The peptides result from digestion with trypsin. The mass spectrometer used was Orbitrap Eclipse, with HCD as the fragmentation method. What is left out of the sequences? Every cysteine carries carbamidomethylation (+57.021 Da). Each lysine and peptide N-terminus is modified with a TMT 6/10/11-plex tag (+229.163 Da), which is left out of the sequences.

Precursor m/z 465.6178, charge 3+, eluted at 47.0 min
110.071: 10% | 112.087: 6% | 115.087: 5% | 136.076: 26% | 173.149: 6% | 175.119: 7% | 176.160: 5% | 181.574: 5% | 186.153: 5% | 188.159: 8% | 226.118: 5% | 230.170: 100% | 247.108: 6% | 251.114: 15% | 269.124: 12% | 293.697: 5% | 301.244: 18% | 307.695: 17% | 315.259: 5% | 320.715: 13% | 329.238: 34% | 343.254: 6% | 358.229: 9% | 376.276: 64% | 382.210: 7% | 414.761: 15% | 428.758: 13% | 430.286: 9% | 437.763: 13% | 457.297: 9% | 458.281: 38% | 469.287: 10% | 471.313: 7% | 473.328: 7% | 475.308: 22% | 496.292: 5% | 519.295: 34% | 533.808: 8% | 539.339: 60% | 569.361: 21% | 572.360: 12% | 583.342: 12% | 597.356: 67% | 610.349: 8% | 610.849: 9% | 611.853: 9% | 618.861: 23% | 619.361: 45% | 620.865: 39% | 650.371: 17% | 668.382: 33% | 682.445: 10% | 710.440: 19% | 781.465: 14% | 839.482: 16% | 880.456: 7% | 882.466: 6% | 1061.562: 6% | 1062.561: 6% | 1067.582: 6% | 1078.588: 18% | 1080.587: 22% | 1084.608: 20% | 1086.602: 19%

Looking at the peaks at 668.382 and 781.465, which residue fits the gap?
They sit 113.083 apart, and that matches leucine or isoleucine (L/I) (residue mass 113.084).

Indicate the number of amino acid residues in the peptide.
Its length is 7 residues.

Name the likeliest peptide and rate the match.
- VERIEYK - 0.99

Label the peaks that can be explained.
230.17 intact tag, 597.36 b3-NH3, 376.28 y1, 539.34 y2, 458.28 b2, 329.24 b1, 668.38 y3, 136.08 Imm-Y, 710.44 b4-NH3, 301.24 a1, 307.70 b3^2, 650.37 y3-H2O, 839.48 b5-NH3, 781.47 y4, 428.76 b5^2, 469.29 y5^2, 430.29 a2, 533.81 y6^2, 112.09 Imm-R-NH3

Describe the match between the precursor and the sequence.
m/z (calc) = 465.6184; error = -1.4 ppm.

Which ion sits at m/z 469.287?
The signal at m/z 469.287 is annotated y5^2: the last 5 residues (RIEYK), charge 2+.

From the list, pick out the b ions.
b1, b2, b3 and b5.